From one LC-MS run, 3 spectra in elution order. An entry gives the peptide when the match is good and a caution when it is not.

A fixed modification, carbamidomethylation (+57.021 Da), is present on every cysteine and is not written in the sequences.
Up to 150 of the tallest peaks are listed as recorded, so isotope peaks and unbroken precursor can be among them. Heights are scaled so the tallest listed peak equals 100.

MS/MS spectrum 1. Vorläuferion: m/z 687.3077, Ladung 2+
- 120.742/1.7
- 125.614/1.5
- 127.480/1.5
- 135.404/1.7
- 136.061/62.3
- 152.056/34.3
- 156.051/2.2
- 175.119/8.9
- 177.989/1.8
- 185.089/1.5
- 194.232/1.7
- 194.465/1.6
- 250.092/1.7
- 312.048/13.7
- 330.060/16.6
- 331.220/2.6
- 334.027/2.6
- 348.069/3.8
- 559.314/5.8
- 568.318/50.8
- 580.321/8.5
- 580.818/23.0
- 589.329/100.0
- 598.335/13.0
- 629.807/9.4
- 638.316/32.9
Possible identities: unassigned

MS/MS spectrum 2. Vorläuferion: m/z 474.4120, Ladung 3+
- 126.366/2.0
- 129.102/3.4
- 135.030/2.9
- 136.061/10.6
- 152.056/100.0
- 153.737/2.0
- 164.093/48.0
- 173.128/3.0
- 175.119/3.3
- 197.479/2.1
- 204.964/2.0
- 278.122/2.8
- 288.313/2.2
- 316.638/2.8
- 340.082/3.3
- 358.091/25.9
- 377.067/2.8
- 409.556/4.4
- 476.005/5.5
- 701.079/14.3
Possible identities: no confident match

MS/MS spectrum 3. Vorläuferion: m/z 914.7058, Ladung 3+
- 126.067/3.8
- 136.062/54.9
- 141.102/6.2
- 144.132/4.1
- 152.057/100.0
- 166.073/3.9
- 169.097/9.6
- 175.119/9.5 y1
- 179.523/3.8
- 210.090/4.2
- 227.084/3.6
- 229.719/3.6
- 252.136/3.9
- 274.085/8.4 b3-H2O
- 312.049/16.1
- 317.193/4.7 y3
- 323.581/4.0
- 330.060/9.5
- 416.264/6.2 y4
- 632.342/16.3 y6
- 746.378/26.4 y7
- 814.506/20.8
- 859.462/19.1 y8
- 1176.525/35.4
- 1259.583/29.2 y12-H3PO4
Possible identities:
1) GSM[Oxidation]PAYSGNNM[Oxidation]DKSDS[Phospho]ELNSEVAAR, probability 45%
2) GSM[Oxidation]PAYSGNNM[Oxidation]DKS[Phospho]DSELNSEVAAR, probability 35%
3) GSM[Oxidation]PAYS[Phospho]GNNM[Oxidation]DKSDSELNSEVAAR, probability 5%
4) GS[Phospho]M[Oxidation]PAYSGNNM[Oxidation]DKSDSELNSEVAAR, probability 5%
5) another sequence or form, probability 10%
The doubt is over which residue is modified.

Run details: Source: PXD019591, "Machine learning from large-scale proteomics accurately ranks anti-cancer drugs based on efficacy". Sample source (organism): Homo sapiens. Peptides were produced with trypsin as the protease. Data were collected on Q Exactive Plus.